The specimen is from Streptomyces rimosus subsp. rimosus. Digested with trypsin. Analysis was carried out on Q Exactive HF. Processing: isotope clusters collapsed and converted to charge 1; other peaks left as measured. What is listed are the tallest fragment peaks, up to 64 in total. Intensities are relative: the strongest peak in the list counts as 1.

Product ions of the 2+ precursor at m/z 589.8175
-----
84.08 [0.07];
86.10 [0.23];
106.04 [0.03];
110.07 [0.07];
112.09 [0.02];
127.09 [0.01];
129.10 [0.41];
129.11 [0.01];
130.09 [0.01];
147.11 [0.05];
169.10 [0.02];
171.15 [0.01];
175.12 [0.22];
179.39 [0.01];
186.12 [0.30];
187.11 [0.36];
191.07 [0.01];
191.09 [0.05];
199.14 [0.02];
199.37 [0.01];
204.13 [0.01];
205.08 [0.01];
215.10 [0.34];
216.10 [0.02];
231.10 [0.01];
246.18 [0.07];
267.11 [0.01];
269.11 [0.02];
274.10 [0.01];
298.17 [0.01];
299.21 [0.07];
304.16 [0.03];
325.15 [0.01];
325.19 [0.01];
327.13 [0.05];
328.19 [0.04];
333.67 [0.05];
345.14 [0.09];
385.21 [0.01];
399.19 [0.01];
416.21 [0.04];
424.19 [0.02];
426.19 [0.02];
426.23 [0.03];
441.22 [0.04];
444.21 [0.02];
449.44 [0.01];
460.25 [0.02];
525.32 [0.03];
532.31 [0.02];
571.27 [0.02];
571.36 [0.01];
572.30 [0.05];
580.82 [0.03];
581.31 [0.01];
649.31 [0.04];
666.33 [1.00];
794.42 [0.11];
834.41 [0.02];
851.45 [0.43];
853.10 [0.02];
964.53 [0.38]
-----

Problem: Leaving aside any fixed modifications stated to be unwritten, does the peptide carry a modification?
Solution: No reportable modification.

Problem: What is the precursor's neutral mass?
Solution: Subtract 1.00728 from the m/z and multiply the result by 2: 1177.620 Da.

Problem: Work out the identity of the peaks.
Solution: imm. K-NH3 84.08; imm. L/I 86.10; imm. H 110.07; imm. R-NH3 112.09; imm. R 129.11; y1 175.12; int GK 186.12; a2 187.11; b2 215.10; int LGK 299.21; y2 304.16; b3 328.19; y5²⁺ 333.67; b4 385.21; y3-NH3 424.19; y7²⁺ 426.23; y3 441.22; y9²⁺ 532.31; precursor-H2O²⁺ 580.82; precursor-NH3²⁺ 581.31; y5-NH3 649.31; y5 666.33; y6 794.42; y7 851.45; y8 964.53

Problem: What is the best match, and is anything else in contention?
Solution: DVLGKPQHER - very high, 99%

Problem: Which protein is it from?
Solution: Glutamine transport ATP-binding protein GlnQ (glnQ5, A0ABY3YZP6), residues 239 to 248.